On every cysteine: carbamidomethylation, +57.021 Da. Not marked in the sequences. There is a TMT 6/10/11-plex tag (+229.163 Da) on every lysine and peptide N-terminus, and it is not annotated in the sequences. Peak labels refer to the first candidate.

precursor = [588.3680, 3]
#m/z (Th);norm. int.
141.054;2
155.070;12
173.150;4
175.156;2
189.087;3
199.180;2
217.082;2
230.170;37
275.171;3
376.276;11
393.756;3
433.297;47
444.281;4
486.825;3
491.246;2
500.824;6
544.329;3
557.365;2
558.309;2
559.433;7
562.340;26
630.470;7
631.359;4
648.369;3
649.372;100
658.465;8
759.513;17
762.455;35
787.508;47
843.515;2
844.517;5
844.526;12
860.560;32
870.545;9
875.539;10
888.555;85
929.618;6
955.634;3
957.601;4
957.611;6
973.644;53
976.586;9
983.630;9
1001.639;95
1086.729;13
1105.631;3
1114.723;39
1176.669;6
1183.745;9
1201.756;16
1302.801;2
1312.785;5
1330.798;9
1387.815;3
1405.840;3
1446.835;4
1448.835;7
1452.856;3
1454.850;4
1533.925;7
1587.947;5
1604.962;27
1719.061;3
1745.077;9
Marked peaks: 376.276 -> y1 +K, 433.297 -> y2 +G, 562.340 -> y3 +E, 649.372 -> y4 +S, 762.455 -> y5 +I, 875.539 -> y6 +L, 976.586 -> y7 +T, 1105.631 -> y8 +E, 1176.669 -> y9 +A, 658.465 -> b2 +KA, 787.508 -> b3 +E, 888.555 -> b4 +T, 1001.639 -> b5 +L, 1114.723 -> b6 +I, 1201.756 -> b7 +S, 1330.798 -> b8 +E, 1387.815 -> b9 +G, 544.329 -> y3-H2O, 631.359 -> y4-H2O, 870.545 -> b4-H2O, 983.630 -> b5-H2O, 1183.745 -> b7-H2O, 1312.785 -> b8-H2O, 559.433 -> a1, 630.470 -> a2, 759.513 -> a3, 860.560 -> a4, 973.644 -> a5, 1086.729 -> a6, 1302.801 -> a8, 189.087 -> int(SE-CO), 217.082 -> int(SE), 230.170 -> cleaved tag
Assignment: KAETLISEGK
P(correct): 99%
Modified residues: only the fixed ones
Elemental formula: C70[13C]12H142N15[15N]3O23
Theoretical neutral mass: 1762.0809 Da
Precursor mass error: +0.7 ppm
Share of listed intensity explained: 83%
Backbone bonds with an ion: 9 of 9
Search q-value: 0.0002
Precursor neutral mass: 1762.082 Da
Order taken from the database: none

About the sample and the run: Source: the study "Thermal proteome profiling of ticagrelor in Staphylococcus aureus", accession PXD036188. The sample was sourced from Staphylococcus aureus. Proteins were proteolysed with trypsin. Acquired on Q Exactive.